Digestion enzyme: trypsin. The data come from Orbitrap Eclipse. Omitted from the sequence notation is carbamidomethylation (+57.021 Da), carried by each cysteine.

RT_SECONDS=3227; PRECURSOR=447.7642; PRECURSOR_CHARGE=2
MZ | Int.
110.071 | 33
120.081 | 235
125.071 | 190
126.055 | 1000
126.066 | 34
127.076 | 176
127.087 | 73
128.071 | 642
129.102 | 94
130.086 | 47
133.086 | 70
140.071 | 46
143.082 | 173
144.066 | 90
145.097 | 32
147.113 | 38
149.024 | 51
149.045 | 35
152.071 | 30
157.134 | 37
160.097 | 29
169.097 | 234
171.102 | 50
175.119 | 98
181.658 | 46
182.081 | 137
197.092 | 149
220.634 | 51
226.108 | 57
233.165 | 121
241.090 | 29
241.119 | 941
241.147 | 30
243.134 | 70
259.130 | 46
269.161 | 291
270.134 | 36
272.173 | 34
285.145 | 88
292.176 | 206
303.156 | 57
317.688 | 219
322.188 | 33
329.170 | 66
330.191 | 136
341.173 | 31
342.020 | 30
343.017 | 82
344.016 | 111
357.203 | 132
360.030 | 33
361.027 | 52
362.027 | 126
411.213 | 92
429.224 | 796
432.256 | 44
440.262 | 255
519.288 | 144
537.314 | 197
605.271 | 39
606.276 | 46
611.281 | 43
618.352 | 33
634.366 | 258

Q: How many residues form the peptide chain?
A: It has 8 residues.

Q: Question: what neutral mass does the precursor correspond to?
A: Neutral mass = 2 × (m/z − 1.00728) = 893.514 Da.

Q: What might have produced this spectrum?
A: FLPPPAPR
Confidence in the match: almost certain

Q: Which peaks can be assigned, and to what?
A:
* 120.081 = imm F
* 175.119 = y(1)
* 220.634 = y(4)^2
* 233.165 = a(2)
* 269.161 = y(5)^2
* 272.173 = y(2)
* 317.688 = y(6)^2
* 440.262 = y(4)
* 537.314 = y(5)
* 634.366 = y(6)

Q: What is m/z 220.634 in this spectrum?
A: The peak at m/z 220.634 is the ion y(4)^2, which here means the last 4 residues (PAPR), charge 2+.

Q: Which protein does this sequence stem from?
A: Probable lipase/esterase LipG (lipG, P96935), residues 154 to 161.